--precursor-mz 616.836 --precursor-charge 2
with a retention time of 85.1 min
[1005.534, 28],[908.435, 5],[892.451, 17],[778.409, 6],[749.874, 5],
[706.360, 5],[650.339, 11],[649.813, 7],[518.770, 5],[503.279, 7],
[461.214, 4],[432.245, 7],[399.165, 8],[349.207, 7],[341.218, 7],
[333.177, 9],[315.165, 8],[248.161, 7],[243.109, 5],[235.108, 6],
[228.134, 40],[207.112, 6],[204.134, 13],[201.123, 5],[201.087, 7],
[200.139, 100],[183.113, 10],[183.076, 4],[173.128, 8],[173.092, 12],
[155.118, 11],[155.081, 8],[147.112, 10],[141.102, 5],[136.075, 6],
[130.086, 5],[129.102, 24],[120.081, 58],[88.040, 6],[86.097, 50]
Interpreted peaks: {"86.097": "imm(L/I)", "120.081": "imm(F)", "129.102": "y1-H2O", "130.086": "y1-NH3", "147.112": "y1", "200.139": "a2", "204.134": "y2", "228.134": "b2", "243.109": "NQ internal", "315.165": "y3-H2O", "333.177": "y3", "341.218": "b3", "432.245": "y4", "461.214": "NQFA internal", "503.279": "y5", "778.409": "y7", "892.451": "y8", "1005.534": "y9"}
Best match: NILNQFAVEGK (99%)
PTMs: none | Share of listed intensity explained: 72% | Backbone bonds with an ion: 8 of 10 | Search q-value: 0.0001 | From protein: Translocon-associated protein subunit beta (NEMVEDRAFT_v1g247094, A7SSC3) | Organism: Nematostella vectensis | Precursor neutral mass: 1231.657 Da

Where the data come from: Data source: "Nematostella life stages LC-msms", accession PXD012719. Sample: Nematostella vectensis. The sample was digested using trypsin. Fragmentation: HCD; instrument: Q Exactive.